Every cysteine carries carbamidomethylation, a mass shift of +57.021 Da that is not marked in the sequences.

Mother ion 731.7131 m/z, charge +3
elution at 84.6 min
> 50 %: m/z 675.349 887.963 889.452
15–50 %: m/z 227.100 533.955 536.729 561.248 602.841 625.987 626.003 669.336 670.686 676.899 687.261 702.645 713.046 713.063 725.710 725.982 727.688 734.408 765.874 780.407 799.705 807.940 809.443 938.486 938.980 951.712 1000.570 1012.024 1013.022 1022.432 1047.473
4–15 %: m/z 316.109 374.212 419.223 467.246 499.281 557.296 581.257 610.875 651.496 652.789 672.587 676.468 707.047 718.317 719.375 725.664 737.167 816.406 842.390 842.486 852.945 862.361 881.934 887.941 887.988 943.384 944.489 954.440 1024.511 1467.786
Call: GIFTCFDILFHDPAVTLVK [highly likely]
Modified residues: only the fixed ones
Chemical formula: C104H157N23O27S
Theoretical neutral mass: 2192.1340 Da
Precursor error: -7.5 ppm
Share of listed intensity explained: 26%
Protein: Pantetheinase (VNN1, O95497)
Taxon: Homo sapiens
Measured neutral mass: 2192.117 Da
Peak annotations:
419.223 b_4
561.248 b_5-H2O
676.899 y_12++
725.710 precursor-H2O+++
734.408 y_13++
807.940 y_14++
842.486 y_8
887.963 y_15++
938.486 y_16++
938.980 y_16++ 13C
954.440 b_8
1012.024 y_17++

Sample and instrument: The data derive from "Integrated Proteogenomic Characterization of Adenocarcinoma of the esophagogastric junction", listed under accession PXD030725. The sample derives from Homo sapiens. Conditions of this sample: material: esophagogastric junction tissue. The proteins were cleaved with trypsin. Spectra were acquired on autoflex.